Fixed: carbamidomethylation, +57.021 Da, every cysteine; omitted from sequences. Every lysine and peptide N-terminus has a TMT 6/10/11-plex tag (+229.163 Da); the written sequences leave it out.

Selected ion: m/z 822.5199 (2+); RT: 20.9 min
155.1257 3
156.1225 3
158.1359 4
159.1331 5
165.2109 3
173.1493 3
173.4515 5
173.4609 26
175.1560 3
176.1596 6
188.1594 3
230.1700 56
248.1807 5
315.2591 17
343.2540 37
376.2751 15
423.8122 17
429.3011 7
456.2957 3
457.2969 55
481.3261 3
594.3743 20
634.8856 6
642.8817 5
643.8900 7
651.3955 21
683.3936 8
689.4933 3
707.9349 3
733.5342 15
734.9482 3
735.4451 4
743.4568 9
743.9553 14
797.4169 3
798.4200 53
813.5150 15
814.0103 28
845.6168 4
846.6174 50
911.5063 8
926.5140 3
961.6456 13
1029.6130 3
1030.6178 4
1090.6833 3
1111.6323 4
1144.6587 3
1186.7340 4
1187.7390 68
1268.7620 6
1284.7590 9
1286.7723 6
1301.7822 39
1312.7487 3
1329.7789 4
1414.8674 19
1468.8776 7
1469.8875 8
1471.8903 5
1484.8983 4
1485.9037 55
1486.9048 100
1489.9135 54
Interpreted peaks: 376.2751 y1, 733.5342 y2, 846.6174 y3, 961.6456 y4, 481.3261 y4²⁺, 1090.6833 y5, 1187.7390 y6, 594.3743 y6²⁺, 1301.7822 y7, 651.3955 y7²⁺, 343.2540 b1, 457.2969 b2, 683.3936 b4, 798.4200 b5, 911.5063 b6, 1268.7620 b7, 634.8856 b7²⁺, 1284.7590 y7-NH3, 642.8817 y7-NH3²⁺, 315.2591 a1, 429.3011 a2, 813.5150 precursor-H2O²⁺, 814.0103 precursor-NH3²⁺, 230.1700 cleaved tag
Candidate sequences:
1. LNPEDIKK [high]
Modifications: only the fixed ones; Chemical formula: C66[13C]12H133N14[15N]3O20; Monoisotopic mass: 1643.0226 Da; Precursor mass error: +1.6 ppm; Bond coverage: 7 of 7; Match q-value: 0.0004; Neutral mass: 1643.025 Da

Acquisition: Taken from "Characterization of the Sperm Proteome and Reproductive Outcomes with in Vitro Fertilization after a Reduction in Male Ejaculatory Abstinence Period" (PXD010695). The biological source of the sample is Homo sapiens. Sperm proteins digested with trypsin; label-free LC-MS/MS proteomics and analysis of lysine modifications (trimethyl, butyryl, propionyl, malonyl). Recorded for this sample: material: sperm from semen; clinical group: normal. The enzyme used for digestion was trypsin. Instrument: Orbitrap Fusion (fragmentation by HCD).